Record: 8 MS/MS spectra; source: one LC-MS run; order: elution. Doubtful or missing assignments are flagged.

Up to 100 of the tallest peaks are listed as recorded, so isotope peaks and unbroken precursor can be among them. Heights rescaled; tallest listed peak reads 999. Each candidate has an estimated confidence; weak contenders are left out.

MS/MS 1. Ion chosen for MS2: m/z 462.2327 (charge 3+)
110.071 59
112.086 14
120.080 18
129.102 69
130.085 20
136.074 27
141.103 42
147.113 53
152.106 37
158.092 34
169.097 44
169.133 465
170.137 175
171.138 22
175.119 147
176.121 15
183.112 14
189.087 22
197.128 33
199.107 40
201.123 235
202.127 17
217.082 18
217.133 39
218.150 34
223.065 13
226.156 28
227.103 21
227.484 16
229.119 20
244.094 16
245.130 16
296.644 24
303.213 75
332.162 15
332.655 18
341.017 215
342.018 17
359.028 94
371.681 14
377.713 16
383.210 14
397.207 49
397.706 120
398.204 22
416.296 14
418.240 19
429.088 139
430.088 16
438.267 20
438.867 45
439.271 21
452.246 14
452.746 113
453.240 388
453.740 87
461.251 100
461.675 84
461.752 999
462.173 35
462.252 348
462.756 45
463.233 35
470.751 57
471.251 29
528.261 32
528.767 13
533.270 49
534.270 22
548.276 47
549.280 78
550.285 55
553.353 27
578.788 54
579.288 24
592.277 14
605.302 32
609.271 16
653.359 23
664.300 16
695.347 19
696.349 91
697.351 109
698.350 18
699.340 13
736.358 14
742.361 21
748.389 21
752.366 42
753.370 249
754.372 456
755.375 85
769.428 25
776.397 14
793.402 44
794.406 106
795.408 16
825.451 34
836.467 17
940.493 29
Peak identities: 110.071: H immonium, 112.086: R-NH3 immonium, 158.092: y1-NH3, 175.119: y1, 176.121: y1 iso1, 201.123: a2, 202.127: a2 iso1, 229.119: b2, 303.213: y2, 416.296: y3, 470.751: y8²⁺, 471.251: y8²⁺ iso1, 528.261: y9²⁺, 528.767: y9²⁺ iso1, 553.353: y4, 578.788: y10²⁺, 579.288: y10²⁺ iso1, 769.428: y6, 940.493: y8
Best match: DITDGNSEHLKR
Probability correct: 98%
Source protein: LMAN2 protein (LMAN2, A6QP36) | Residues: 48-59

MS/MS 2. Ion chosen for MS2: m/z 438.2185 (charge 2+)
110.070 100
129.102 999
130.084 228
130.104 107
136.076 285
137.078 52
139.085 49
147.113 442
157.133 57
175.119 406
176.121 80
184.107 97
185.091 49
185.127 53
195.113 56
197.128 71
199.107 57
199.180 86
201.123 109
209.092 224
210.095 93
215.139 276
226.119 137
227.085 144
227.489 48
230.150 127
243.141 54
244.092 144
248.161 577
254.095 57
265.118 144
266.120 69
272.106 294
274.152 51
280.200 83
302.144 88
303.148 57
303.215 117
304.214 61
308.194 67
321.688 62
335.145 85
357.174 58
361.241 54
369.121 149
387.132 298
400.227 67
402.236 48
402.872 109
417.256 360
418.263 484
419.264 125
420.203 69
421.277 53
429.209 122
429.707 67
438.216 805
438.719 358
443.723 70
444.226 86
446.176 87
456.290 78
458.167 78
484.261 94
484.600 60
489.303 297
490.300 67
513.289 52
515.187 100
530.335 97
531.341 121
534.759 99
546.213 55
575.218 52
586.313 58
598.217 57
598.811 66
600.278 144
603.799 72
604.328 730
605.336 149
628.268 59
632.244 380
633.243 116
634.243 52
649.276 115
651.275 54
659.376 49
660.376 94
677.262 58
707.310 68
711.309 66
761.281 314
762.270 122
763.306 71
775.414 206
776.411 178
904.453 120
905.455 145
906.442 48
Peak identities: 129.102: y1-H2O, 130.084: y1-NH3, 130.104: y1-H2O iso1, 147.113: y1, 201.123: y4-NH3²⁺, 230.150: y2-H2O, 244.092: int(DAG), 248.161: y2, 254.095: b2-H2O, 272.106: b2, 357.174: int(DAGL), 361.241: y3, 369.121: b3-H2O, 387.132: b3, 418.263: y4, 419.264: y4 iso1, 429.209: p-H2O²⁺, 429.707: p-H2O²⁺ iso1, 438.216: p²⁺, 438.719: p²⁺ iso1, 458.167: b4, 489.303: y5, 515.187: b5, 586.313: y6-H2O, 600.278: a6, 604.328: y6, 605.336: y6 iso1, 628.268: b6, 711.309: b7-H2O
Best match: C(+39.99)KDAGLTK
Probability correct: 75%

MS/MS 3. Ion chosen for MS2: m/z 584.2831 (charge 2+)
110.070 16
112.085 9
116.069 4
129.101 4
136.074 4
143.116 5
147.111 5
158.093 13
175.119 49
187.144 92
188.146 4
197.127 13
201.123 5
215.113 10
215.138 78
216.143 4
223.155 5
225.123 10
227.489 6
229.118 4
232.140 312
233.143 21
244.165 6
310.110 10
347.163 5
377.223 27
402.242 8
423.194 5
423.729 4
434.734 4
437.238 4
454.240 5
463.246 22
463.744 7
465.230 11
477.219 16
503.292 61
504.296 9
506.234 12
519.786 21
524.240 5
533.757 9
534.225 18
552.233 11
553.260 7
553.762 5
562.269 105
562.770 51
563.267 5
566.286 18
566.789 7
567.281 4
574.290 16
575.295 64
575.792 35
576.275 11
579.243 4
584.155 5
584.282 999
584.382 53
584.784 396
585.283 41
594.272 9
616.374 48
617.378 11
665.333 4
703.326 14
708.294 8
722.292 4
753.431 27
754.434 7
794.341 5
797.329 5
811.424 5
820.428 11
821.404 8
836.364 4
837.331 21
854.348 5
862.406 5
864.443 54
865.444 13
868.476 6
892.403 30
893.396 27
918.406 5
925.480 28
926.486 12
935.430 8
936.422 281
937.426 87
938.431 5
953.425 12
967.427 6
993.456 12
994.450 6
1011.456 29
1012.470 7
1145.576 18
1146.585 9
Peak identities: 112.085: R-NH3 immonium, 158.093: y1-NH3, 175.119: y1, 187.144: a2, 188.146: a2 iso1, 197.127: b2-H2O, 201.123: int(EV-CO), 215.113: y2-NH3, 215.138: b2, 216.143: b2 iso1, 229.118: int(EV), 232.140: y2, 233.143: y2 iso1, 347.163: y3, 437.238: a4, 465.230: b4, 477.219: y8²⁺, 533.757: y9²⁺, 574.290: y5, 576.275: b5-H2O, 584.282: p²⁺, 584.784: p²⁺ iso1, 585.283: p²⁺ iso2, 594.272: b5, 703.326: y6, 821.404: b7, 836.364: y7-H2O, 837.331: y7-NH3, 854.348: y7, 918.406: b8-H2O, 935.430: y8-H2O, 936.422: b8, 937.426: b8 iso1, 938.431: b8 iso2, 953.425: y8, 993.456: b9, 994.450: b9 iso1
Best match: TIVEEVQDGR with a sodium ion in place of a proton (+21.982 Da); the site is not settled
Probability correct: 90%

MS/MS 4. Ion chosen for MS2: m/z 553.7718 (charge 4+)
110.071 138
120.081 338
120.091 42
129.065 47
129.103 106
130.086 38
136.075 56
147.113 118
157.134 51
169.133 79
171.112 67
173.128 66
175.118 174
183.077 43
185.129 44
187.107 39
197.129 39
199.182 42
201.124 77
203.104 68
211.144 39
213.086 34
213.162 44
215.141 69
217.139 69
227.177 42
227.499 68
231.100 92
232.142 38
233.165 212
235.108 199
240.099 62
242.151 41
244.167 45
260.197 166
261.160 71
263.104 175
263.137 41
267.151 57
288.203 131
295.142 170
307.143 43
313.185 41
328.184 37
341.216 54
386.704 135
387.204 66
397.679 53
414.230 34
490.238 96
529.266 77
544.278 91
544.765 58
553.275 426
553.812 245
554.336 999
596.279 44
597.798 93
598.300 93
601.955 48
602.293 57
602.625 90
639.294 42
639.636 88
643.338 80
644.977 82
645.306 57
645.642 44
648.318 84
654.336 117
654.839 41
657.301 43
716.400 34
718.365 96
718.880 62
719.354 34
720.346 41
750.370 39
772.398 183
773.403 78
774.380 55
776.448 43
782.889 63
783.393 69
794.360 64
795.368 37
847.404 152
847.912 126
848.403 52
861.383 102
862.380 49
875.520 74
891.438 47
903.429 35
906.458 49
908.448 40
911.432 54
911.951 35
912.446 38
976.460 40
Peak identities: 110.071: H immonium, 120.081: F immonium, 175.118: y1, 233.165: a2, 261.160: b2, 288.203: y2, 529.266: y8²⁺, 597.798: y9²⁺, 598.300: y9²⁺ iso1, 643.338: y5, 654.336: y10²⁺, 654.839: y10²⁺ iso1, 718.365: y11²⁺, 720.346: b11²⁺, 774.380: y12-NH3²⁺, 782.889: y12²⁺, 783.393: y12²⁺ iso1, 847.404: y13²⁺, 847.912: y13²⁺ iso1, 911.432: y14²⁺
Best match: FLEQEEQLHREEPEELR as its M+1 isotope
Probability correct: 99%
Source protein: Trichohyalin (TCHH, A0A3Q1LZM5) | Residues: 1285-1301

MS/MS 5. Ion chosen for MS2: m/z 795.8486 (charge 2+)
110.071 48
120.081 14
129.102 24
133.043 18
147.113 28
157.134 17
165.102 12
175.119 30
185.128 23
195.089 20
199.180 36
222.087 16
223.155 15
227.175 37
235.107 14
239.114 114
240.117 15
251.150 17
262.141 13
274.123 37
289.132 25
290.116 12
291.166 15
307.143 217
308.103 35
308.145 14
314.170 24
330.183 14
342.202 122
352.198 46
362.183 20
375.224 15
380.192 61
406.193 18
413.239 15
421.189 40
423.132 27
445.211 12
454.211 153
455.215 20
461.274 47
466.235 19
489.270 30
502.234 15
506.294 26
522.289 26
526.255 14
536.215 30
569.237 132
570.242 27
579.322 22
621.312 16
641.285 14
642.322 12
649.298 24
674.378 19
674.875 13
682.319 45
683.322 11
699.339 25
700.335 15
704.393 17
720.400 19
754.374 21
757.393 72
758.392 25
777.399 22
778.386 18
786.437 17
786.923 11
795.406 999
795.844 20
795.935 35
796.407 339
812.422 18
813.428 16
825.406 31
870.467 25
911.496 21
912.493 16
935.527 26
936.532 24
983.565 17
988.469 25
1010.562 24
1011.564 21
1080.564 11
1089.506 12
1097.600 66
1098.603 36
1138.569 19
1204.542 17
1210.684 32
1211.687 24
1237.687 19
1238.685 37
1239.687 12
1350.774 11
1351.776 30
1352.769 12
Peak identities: 175.119: y1, 526.255: y4, 641.285: y5, 754.374: y6, 795.844: p²⁺, 825.406: y7, 988.469: y8, 1089.506: y9, 1204.542: y10
Best match: EEQDTYALN(+0.98)SYTR
Probability correct: 90%
Source protein: Acetyl-CoA acetyltransferase, mitochondrial (ACAT1, Q29RZ0) | Residues: 204-216

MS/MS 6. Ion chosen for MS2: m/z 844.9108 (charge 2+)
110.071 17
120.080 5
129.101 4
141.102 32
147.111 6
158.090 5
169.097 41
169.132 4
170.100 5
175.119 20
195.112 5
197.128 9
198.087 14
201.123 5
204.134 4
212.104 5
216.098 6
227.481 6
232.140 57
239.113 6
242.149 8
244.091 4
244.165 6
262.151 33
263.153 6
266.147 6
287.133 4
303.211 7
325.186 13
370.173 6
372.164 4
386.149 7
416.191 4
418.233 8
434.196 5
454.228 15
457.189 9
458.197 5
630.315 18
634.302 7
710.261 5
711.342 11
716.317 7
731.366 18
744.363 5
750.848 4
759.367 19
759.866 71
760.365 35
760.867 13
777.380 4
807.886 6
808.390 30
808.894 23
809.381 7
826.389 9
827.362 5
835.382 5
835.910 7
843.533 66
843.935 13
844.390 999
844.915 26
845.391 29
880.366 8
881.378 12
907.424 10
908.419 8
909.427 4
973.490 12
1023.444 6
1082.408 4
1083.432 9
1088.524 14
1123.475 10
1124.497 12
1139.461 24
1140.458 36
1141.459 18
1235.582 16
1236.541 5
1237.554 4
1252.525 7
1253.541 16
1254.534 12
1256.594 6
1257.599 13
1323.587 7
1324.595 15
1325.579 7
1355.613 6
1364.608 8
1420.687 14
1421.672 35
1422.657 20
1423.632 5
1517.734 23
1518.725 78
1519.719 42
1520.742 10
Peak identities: 120.080: F immonium, 129.101: y1-H2O, 147.111: y1, 169.132: a2, 197.128: b2, 303.211: y2, 325.186: b3, 418.233: y3, 454.228: b4, 630.315: y5, 716.317: b6, 731.366: y6, 827.362: b7-H2O, 835.910: p-H2O²⁺, 973.490: y8, 1088.524: y9, 1235.582: y10, 1253.541: b11-H2O, 1254.534: b11-H2O iso1, 1364.608: y11
Best match: (+26.02)-LGQEFDEITPDDRK
Probability correct: 75%

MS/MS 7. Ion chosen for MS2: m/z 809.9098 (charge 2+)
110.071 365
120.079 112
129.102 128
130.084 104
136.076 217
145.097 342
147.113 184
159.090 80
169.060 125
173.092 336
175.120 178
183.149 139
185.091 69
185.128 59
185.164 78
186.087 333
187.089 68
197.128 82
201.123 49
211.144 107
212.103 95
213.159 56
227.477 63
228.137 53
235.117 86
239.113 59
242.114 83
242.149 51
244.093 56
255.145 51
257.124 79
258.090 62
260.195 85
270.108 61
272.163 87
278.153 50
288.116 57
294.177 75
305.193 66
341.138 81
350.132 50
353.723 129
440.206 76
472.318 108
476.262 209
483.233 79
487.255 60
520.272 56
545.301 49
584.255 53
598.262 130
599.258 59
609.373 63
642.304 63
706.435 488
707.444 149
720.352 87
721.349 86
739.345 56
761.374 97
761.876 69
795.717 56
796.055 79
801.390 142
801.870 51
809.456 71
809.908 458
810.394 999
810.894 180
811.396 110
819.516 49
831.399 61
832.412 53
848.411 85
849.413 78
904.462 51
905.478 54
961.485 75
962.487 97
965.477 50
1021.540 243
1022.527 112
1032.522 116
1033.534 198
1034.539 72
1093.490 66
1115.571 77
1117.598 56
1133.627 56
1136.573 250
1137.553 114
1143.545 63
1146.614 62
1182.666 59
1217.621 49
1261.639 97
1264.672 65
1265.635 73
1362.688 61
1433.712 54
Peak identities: 129.102: y1-H2O, 130.084: y1-NH3, 147.113: y1, 169.060: b2-NH3, 186.087: b2, 187.089: b2 iso1, 239.113: b3-H2O, 257.124: b3, 278.153: y2, 520.272: y4, 720.352: y6, 801.390: p-NH3²⁺, 809.908: p²⁺, 831.399: y7-H2O, 962.487: y8, 1033.534: y9, 1034.539: y9 iso1, 1146.614: y10, 1261.639: y11, 1362.688: y12, 1433.712: y13
Best match: GQATDIAIQ(+0.98)AEEIMK
Probability correct: 70%

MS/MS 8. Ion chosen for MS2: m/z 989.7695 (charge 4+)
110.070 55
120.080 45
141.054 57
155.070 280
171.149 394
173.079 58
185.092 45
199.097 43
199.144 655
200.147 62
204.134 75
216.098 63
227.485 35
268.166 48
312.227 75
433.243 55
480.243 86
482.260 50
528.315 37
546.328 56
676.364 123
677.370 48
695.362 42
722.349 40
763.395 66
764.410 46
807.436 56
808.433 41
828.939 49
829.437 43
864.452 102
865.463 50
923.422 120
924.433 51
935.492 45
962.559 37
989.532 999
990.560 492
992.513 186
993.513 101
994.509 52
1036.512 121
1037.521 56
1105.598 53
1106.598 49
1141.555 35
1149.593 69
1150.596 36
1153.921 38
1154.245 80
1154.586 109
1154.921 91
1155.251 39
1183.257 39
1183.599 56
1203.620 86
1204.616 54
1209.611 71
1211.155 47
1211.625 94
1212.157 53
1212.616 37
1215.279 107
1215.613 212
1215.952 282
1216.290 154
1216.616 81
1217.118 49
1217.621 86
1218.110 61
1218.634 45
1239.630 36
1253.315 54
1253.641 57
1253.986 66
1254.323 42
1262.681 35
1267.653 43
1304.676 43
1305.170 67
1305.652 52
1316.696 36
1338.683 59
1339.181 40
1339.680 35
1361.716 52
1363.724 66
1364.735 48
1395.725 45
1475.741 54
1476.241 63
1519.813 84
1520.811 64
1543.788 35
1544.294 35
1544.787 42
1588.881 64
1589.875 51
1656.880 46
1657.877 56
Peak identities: 110.070: H immonium, 120.080: F immonium, 171.149: a2, 185.092: int(PS), 199.144: b2, 200.147: b2 iso1, 204.134: y2, 216.098: int(GGT), 312.227: b3, 480.243: y4, 676.364: y6, 677.370: y6 iso1, 763.395: y7, 828.939: y15²⁺, 829.437: y15²⁺ iso1, 923.422: y8, 924.433: y8 iso1, 1036.512: y9, 1037.521: y9 iso1, 1149.593: y10, 1150.596: y10 iso1, 1153.921: y32³⁺, 1209.611: b23-H2O²⁺, 1215.279: y34³⁺, 1215.613: y34³⁺ iso1, 1215.952: y34³⁺ iso2, 1216.290: y34³⁺ iso3, 1262.681: y11, 1338.683: y26²⁺, 1339.181: y26²⁺ iso1, 1339.680: y26²⁺ iso2, 1363.724: y12, 1364.735: y12 iso1, 1519.813: y14, 1520.811: y14 iso1, 1656.880: y15, 1657.877: y15 iso1
Best match: VVLPSPLYHC(+57.02)LGSVGGTMVSLMHGVTLILC(+57.02)SPVFEGK as its M+1 isotope
Probability correct: 99%
Source protein: Medium-chain acyl-CoA ligase ACSF2, mitochondrial (ACSF2, Q17QJ1) | Residues: 303-339

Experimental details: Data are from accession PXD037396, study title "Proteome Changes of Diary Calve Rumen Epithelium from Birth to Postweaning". The sample was taken from Bos taurus. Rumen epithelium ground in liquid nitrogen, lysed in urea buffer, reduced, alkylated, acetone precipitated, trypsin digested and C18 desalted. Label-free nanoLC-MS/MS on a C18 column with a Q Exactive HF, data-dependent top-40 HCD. The sample: strain: Holstein; material: rumen epithelium. Proteins were proteolysed with trypsin. Run on Q Exactive HF, fragmented with HCD.